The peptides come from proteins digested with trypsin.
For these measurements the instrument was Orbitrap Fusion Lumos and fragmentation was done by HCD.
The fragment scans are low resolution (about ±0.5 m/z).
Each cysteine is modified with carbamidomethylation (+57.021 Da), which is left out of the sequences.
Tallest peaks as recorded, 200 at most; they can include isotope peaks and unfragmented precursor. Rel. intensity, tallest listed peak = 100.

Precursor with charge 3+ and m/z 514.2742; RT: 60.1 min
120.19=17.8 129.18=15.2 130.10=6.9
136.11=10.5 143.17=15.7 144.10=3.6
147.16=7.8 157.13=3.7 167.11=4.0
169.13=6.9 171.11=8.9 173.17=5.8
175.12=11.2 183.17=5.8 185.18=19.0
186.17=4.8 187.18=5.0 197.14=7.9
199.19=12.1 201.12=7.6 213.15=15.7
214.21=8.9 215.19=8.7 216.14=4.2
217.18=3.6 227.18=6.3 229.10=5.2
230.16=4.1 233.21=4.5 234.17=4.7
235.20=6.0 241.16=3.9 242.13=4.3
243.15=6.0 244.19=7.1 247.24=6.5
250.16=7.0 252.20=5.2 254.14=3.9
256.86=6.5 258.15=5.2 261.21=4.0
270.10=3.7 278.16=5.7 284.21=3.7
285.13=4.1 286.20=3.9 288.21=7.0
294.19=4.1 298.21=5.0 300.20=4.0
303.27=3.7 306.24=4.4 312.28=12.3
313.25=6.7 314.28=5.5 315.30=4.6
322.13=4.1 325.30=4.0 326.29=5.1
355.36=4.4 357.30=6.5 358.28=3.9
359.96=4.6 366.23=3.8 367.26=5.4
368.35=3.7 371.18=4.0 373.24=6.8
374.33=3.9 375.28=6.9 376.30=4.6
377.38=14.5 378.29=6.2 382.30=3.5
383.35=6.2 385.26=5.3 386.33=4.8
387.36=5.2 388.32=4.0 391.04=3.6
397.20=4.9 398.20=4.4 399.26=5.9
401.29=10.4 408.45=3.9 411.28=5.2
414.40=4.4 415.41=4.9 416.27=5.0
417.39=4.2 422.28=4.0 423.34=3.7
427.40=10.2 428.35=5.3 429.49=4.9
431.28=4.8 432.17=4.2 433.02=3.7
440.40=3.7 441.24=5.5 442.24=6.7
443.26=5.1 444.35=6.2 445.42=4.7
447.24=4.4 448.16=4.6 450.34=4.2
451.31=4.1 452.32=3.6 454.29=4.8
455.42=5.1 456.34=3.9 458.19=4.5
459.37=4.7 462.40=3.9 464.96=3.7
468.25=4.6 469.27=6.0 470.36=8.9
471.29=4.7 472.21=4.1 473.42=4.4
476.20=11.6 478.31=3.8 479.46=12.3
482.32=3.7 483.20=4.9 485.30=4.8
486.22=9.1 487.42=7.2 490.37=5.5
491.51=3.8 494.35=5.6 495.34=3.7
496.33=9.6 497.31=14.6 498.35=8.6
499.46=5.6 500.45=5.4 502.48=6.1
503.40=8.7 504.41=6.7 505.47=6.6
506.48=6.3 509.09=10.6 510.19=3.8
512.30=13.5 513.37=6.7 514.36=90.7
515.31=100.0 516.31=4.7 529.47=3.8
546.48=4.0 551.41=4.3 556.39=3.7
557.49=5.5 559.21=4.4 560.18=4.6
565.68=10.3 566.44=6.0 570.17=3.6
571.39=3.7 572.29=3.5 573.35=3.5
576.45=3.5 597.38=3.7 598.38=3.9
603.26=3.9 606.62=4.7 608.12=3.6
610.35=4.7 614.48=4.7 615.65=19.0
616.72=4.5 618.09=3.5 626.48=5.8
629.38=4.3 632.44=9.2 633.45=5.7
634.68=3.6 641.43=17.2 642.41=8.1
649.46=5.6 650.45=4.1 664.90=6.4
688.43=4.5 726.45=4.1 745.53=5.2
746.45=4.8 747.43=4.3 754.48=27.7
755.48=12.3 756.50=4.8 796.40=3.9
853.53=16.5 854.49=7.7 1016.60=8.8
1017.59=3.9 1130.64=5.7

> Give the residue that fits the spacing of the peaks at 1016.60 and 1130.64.
For a gap of 114.04, the match is asparagine (N), with residue mass 114.04.

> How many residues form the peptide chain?
Number of residues: 13.

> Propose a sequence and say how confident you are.
DPVVNYVLEHSLR
Posterior probability: 99%

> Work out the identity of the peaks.
136.11 [immonium Y] | 175.12 [y(1)] | 185.18 [a(2)] | 213.15 [b(2)] | 284.21 [a(3)] | 288.21 [y(2)] | 294.19 [b(3)-H2O] | 312.28 [b(3)] | 375.28 [y(3)] | 411.28 [b(4)] | 427.40 [y(7)^2+] | 476.20 [y(12)^3+] | 509.09 [y(8)^2+] | 565.68 [y(9)^2+] | 615.65 [y(10)^2+] | 641.43 [y(5)] | 642.41 [y(5) isotope] | 664.90 [y(11)^2+] | 688.43 [b(6)] | 754.48 [y(6)] | 755.48 [y(6) isotope] | 853.53 [y(7)] | 854.49 [y(7) isotope] | 1016.60 [y(8)] | 1017.59 [y(8) isotope] | 1130.64 [y(9)]

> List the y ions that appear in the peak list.
y1, y2, y3, y5, y6, y7, y8, y9, y10, y11 and y12.

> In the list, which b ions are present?
b2, b3, b4 and b6.

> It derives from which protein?
Caffeoyl-CoA O-methyltransferase (A0A913XWG8), residues 20 to 32; the same sequence is also encoded elsewhere (other genes: 1).

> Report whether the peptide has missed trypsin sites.
Missed sites: 0.